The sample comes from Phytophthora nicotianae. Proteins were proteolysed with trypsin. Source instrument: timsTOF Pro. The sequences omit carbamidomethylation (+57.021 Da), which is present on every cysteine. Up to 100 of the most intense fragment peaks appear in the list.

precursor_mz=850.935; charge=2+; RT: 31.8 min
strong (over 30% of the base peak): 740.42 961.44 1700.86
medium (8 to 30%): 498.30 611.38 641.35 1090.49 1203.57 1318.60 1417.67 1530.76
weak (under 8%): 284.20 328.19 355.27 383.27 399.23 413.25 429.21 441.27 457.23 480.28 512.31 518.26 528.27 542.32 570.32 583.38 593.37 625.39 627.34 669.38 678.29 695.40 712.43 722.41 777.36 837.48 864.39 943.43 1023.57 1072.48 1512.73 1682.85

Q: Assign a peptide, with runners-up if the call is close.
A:
1) AVLVDLEPSVCDEVR | confident, 99%

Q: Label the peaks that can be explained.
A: 518.26 y4; 678.29 y5; 777.36 y6; 864.39 y7; 961.44 y8; 1090.49 y9; 1203.57 y10; 1318.60 y11; 1417.67 y12; 1530.76 y13; 284.20 b3; 383.27 b4; 498.30 b5; 611.38 b6; 740.42 b7; 837.48 b8; 1023.57 b10; 943.43 y8-H2O; 1072.48 y9-H2O; 480.28 b5-H2O; 593.37 b6-H2O; 722.41 b7-H2O; 355.27 a4; 583.38 a6; 712.43 a7; 1700.86 precursor; 328.19 internal LVD; 441.27 internal LVDL; 457.23 internal VDLE

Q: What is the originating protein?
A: Tubulin alpha chain (AM588_10004320, A0A0W8DC56), residues 65 to 79 (shared; other genes: 12).